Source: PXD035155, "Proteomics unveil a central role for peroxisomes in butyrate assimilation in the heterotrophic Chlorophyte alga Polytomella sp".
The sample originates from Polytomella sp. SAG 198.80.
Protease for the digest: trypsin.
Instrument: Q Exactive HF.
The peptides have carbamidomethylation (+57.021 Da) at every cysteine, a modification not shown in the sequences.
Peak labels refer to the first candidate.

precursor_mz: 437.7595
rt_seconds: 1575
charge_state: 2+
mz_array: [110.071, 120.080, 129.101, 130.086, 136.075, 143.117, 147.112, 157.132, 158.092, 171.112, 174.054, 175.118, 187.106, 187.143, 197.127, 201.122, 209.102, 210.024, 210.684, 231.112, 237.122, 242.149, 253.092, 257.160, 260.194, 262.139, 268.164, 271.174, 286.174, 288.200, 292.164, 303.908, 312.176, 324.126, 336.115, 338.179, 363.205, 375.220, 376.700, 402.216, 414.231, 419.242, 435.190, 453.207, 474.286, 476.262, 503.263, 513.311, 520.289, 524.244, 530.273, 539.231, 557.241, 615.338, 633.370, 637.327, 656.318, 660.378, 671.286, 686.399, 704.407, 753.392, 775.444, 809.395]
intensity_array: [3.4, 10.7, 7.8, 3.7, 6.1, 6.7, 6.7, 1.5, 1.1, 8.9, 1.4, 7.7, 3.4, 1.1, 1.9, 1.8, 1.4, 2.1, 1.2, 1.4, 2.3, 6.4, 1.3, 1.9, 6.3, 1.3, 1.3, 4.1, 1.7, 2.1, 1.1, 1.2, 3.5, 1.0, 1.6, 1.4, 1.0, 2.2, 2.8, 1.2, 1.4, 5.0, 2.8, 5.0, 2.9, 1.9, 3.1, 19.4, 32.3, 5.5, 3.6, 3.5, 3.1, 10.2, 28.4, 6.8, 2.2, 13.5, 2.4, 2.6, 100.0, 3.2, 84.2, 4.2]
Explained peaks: 175.118 -> y1, 288.200 -> y2, 419.242 -> y3, 520.289 -> y4, 633.370 -> y5, 704.407 -> y6, 775.444 -> y7, 171.112 -> b2, 242.149 -> b3, 158.092 -> y1-NH3, 271.174 -> y2-NH3, 402.216 -> y3-NH3, 503.263 -> y4-NH3, 686.399 -> y6-H2O, 143.117 -> a2, 268.164 -> ALT-H2O internal, 286.174 -> ALT internal
Sequence: VAALTMLR
Confidence: 0.99
Alternatives: none in contention
Mods: none
Error: -7.0 ppm
Explained intensity: 63%
Cleavages seen: 7 of 7
Protein match: DNA-directed RNA polymerase I subunit RPA1 (PPAR00522_LOCUS10163, A0A7S0UZU6)
Position in protein: 167-174
Observed mass: 873.504 Da
Order not shown by the fragments: none